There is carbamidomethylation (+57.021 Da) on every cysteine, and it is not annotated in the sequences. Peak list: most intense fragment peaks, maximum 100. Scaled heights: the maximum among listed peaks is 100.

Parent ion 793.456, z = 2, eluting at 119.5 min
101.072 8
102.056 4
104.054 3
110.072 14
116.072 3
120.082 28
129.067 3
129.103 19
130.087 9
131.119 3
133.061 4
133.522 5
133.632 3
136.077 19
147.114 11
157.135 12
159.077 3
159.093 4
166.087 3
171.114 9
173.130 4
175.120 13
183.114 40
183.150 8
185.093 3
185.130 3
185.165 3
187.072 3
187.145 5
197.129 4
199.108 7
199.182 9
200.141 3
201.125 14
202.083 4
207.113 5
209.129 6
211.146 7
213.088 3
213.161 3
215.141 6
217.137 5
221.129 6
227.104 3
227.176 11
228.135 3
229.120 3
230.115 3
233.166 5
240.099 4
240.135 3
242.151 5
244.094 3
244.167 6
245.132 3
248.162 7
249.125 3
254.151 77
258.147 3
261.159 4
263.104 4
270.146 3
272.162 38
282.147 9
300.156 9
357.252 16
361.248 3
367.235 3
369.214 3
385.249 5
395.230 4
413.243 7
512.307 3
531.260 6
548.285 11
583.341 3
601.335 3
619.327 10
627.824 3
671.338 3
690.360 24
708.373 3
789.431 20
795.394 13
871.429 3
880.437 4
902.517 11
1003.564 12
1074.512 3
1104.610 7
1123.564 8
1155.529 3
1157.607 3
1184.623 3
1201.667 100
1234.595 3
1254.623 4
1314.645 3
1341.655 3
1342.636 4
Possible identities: {"ISAIPTTLVAAPFER": 0.99}
Mods: none | Formula: C73H120N18O21 | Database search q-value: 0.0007 | Protein match: Mitochondrial thiamine pyrophosphate carrier 1 (CRC1, Q5A967) | Precursor neutral mass: 1584.897 Da | Residues the ladder does not order: I1-S2, P12-E14
Interpreted peaks: 175.120 = y1; 548.285 = y4; 619.327 = y5; 690.360 = y6; 789.431 = y7; 902.517 = y8; 1003.564 = y9; 1104.610 = y10; 1201.667 = y11; 601.335 = y11^2; 201.125 = b2; 272.162 = b3; 385.249 = b4; 583.341 = b6; 531.260 = y4-NH3; 183.114 = b2-H2O; 254.151 = b3-H2O; 367.235 = b4-H2O; 173.130 = a2; 244.167 = a3; 357.252 = a4; 157.135 = int. AI-CO; 159.077 = int. SA; 171.114 = int. VA; 183.150 = int. IP-CO; 185.130 = int. AI; 185.165 = int. LV-CO; 187.145 = int. TL-CO; 197.129 = int. TL-H2O; 199.108 = int. PT; 211.146 = int. IP; 213.161 = int. LV; 215.141 = int. TL; 240.135 = int. AAP; 242.151 = int. VAA; 245.132 = int. PF; 282.147 = int. PTT-H2O; 300.156 = int. PTT; 369.214 = int. SAIP; 413.243 = int. IPTT; 102.056 = imm E; 120.082 = imm F

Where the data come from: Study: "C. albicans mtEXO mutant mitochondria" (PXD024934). Source organism: Candida albicans. Recorded for this sample: material: isolated mitochondria; extract: FASP trypsin digest. Digest: trypsin. The fragmentation method was HCD, and the measurements were made on LTQ Orbitrap Elite.